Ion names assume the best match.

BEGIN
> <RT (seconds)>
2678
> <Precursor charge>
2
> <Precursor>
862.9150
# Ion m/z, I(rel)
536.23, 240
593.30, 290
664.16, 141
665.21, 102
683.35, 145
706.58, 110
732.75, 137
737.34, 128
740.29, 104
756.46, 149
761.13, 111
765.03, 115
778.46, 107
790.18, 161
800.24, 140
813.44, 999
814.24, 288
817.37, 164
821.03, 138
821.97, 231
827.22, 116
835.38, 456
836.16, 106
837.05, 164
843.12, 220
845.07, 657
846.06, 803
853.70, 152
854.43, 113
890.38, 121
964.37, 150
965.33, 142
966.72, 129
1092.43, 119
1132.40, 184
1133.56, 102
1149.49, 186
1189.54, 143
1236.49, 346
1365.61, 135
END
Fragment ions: 536.23 (y4) | 593.30 (y5) | 664.16 (y6) | 778.46 (y7) | 835.38 (y8) | 964.37 (y9) | 1092.43 (y11) | 1149.49 (y12) | 1236.49 (y13) | 1365.61 (y14) | 683.35 (y14^2+) | 732.75 (y15^2+) | 890.38 (b9) | 1132.40 (b12) | 1189.54 (b13) | 817.37 (y8-H2O) | 1133.56 (b12 isotope)
Best hit: FLVESGGAEGNAGPTYR [0.99]
PTMs: none; Calculated mass: 1723.8166 Da; Intensity explained: 37%

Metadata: Only two runs are present: one labelled as a control and one labelled 'PDSSalt', probably a salt treatment or a different sample type. Proteolytic enzyme: trypsin. For these spectra the fragmentation method was CID. The fragment scans are low resolution (about ±0.5 m/z).